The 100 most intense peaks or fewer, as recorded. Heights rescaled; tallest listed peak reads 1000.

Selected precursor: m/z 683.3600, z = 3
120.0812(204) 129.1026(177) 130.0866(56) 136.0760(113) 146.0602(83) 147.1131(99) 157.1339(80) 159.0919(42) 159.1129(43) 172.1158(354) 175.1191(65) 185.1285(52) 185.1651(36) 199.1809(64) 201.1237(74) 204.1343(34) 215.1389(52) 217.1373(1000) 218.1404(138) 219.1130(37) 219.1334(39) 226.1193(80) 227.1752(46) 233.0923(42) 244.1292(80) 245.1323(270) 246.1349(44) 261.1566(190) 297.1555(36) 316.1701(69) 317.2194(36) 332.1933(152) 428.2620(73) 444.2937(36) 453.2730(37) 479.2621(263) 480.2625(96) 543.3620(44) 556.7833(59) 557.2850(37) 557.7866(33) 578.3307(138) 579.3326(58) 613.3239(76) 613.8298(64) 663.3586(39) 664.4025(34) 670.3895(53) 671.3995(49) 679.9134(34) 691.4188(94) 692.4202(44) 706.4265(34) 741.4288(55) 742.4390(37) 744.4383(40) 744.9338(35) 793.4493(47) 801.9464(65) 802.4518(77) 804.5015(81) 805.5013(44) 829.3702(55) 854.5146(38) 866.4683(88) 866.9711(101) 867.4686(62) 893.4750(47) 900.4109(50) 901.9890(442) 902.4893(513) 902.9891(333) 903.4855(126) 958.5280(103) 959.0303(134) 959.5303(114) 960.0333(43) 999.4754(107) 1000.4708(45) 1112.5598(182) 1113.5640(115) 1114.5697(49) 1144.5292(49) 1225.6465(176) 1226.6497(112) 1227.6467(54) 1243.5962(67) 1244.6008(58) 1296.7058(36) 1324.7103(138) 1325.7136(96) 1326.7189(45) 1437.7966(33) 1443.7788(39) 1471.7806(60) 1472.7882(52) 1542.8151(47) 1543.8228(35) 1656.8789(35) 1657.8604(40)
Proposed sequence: MLAEDELRDAVLLVFANK picked at isotope +1
Confidence: highly likely
Other contenders: none
Modified residues: none | Calculated monoisotopic mass: 2046.0820 Da | Intensity explained: 63% | Observed mass: 2047.058 Da (M+1 peak) | Residues whose order the peaks leave open: L7-A10
Assigned peaks: 120.08 F immonium, 129.10 y1-H2O, 130.09 y1-NH3, 147.11 y1, 157.13 int. LA-CO, 185.13 int. LA, 199.18 int. LL-CO, 217.14 a2, 218.14 a2 13C, 219.11 int. FA, 227.18 int. LL, 244.13 y2-NH3, 245.13 b2, 246.13 b2 13C, 261.16 y2, 316.17 b3, 332.19 y3, 479.26 y4, 480.26 y4 13C, 578.33 y5, 579.33 y5 13C, 679.91 y12²⁺, 691.42 y6, 692.42 y6 13C, 744.44 y13²⁺, 744.93 y13²⁺ 13C, 801.95 y14²⁺, 802.45 y14²⁺ 13C, 804.50 y7, 805.50 y7 13C, 866.47 y15²⁺, 866.97 y15²⁺ 13C, 867.47 y15²⁺ 13C2, 893.48 y16-NH3²⁺, 901.99 y16²⁺, 902.49 y16²⁺ 13C, 902.99 y16²⁺ 13C2, 903.49 y16²⁺ 13C3, 958.53 y17²⁺, 959.03 y17²⁺ 13C, 959.53 y17²⁺ 13C2, 960.03 y17²⁺ 13C3, 1144.53 b10, 1243.60 b11, 1244.60 b11 13C

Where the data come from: Taxon: Homo sapiens. The sample: run type: fraction series; strain: HEK293; material: cells; dose: 250 µg peptide; fraction: 02. The sample was digested using trypsin. Fragmentation: HCD.